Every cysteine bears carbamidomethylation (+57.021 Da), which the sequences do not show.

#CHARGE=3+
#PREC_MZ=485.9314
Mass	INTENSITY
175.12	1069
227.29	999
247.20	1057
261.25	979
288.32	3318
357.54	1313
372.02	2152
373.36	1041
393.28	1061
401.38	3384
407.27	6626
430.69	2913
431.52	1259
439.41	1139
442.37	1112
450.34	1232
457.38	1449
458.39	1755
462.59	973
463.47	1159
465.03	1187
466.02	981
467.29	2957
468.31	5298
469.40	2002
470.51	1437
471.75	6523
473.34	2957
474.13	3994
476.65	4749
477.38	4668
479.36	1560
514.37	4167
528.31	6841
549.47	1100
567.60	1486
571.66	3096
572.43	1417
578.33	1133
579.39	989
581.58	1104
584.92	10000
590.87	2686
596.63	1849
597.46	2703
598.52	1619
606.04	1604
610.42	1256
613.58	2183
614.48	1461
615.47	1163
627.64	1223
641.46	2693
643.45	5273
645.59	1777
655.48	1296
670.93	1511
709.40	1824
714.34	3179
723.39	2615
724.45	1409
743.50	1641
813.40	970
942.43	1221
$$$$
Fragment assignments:
175.12,y1
288.32,y2
372.02,y6++
401.38,y3
407.27,b7++
471.75,b8++
514.37,y4
528.31,b9++
584.92,b10++
641.46,b11++ or y11-H2O++
643.45,y5
714.34,b6
813.40,b7
942.43,b8
Ranking:
1. RDPSEEVEILLR (prob. 99%)
Modifications: none
Elemental formula: C62H106N18O22
Calculated mass: 1454.7729 Da
Share of listed intensity explained: 39%
Cleavages seen: 6 of 11
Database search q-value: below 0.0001
Stretches of unproven order: R1-E6

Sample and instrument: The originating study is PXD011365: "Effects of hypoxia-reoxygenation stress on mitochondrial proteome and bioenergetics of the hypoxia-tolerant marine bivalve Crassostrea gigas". The sample under study is from Magallana gigas. Recorded for this sample: material: gill mitochondria; extract: phosphoprotein-enriched mitochondrial proteins. The peptides come from proteins digested with trypsin. The fragment scans are low resolution (about ±0.5 m/z).